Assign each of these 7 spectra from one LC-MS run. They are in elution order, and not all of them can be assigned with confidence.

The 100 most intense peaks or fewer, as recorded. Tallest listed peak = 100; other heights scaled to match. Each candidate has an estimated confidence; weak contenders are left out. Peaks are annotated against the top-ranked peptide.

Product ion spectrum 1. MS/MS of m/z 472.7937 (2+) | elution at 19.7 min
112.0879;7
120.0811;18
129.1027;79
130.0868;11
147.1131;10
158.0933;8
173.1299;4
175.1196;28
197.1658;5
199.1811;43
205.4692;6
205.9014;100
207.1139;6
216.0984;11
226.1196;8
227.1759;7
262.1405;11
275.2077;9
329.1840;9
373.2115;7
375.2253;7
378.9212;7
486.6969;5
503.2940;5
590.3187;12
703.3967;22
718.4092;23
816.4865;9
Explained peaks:
129.1027 → y1-H2O
130.0868 → y1-NH3
147.1131 → y1
262.1405 → y2
375.2253 → y3
703.3967 → y6
816.4865 → y7
Best match: KLAKEIDK (confidence 0.90)
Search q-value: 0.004

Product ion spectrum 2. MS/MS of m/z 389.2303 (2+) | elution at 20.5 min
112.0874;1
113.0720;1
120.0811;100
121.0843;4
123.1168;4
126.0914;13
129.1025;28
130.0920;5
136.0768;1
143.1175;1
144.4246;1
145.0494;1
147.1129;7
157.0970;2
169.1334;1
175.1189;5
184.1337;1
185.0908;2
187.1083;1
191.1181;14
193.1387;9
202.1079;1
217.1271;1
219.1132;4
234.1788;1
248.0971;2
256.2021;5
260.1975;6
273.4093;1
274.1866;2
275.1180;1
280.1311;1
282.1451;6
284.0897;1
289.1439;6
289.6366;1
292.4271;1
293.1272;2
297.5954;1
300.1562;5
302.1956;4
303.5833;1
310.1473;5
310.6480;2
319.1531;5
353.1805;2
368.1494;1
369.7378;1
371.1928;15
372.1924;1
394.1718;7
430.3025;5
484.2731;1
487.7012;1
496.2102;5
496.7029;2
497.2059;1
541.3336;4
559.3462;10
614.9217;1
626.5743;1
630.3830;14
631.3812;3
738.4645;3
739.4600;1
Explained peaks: -
Best match: unassigned

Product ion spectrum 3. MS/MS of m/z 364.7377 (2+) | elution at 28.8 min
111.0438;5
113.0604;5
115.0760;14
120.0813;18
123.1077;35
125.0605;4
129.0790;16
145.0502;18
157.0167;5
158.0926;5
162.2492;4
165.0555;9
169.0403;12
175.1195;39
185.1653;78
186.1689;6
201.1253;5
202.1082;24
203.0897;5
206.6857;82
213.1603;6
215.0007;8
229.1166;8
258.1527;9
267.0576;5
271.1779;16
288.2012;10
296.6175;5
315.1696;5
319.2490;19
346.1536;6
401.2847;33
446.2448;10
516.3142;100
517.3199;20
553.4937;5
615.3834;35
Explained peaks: -
Best match: unidentified

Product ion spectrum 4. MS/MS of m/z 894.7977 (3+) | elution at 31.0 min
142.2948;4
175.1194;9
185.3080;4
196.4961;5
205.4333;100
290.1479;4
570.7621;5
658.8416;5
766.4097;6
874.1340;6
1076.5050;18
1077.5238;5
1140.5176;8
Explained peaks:
175.1194 → y1
290.1479 → y2
570.7621 → y10++
1140.5176 → y10
Best match: LKRAEYVIDNNLLPHM(+15.99)GVSPEDR (confidence 0.60); else another sequence or form (confidence 0.40)

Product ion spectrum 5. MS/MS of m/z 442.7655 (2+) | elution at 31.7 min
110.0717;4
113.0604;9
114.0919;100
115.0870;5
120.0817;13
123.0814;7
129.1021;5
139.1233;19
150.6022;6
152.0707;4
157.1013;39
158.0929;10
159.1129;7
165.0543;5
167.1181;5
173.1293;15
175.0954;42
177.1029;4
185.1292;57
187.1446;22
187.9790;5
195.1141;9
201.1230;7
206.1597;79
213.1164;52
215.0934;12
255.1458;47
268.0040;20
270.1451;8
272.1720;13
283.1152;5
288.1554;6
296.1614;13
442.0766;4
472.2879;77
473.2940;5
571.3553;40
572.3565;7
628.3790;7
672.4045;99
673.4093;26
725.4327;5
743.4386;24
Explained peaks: -
Best match: not identified

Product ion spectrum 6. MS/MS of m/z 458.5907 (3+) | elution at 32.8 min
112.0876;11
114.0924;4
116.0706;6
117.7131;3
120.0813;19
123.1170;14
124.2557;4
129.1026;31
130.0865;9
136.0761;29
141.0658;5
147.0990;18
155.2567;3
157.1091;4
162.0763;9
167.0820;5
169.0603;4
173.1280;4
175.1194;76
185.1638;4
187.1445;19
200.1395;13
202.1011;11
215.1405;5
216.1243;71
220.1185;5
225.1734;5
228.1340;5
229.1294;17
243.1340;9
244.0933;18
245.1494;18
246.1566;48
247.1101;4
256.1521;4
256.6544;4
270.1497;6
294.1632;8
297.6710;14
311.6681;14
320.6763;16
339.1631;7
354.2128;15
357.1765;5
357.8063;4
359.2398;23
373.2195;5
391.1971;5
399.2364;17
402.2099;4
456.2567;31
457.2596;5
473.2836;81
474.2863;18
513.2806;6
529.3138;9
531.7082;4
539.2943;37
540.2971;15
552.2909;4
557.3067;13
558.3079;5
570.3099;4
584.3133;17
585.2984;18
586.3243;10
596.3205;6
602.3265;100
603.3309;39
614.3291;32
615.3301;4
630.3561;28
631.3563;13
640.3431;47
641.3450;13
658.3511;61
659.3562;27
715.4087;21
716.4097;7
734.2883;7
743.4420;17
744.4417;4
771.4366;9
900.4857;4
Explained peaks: -
Best match: no confident match

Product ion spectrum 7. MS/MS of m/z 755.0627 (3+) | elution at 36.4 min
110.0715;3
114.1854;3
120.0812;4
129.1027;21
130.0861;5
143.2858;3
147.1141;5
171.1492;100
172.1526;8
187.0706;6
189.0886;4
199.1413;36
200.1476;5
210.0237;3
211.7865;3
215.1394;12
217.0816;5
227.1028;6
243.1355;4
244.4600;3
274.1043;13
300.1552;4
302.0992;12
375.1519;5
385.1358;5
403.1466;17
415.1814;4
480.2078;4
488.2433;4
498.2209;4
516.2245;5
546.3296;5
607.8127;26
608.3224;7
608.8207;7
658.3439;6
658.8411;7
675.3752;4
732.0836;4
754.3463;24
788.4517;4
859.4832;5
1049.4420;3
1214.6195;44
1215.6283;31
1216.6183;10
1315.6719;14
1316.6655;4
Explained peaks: -
Best match: unidentified

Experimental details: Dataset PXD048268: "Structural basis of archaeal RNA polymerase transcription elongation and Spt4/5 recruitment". Sample from Pyrococcus furiosus. The sample: material: His-tag affinity eluate from cell lysate; genotype: His-tagged rpoD (RNA polymerase subunit D); treatment: pulldown bait: His-tagged RNA polymerase; time: 12 hours growth; medium: half-strength SME with yeast extract, peptone, pyruvate; setting: 95 °C, anaerobic. For digestion, trypsin was used. Spectrometer: Q Exactive HF.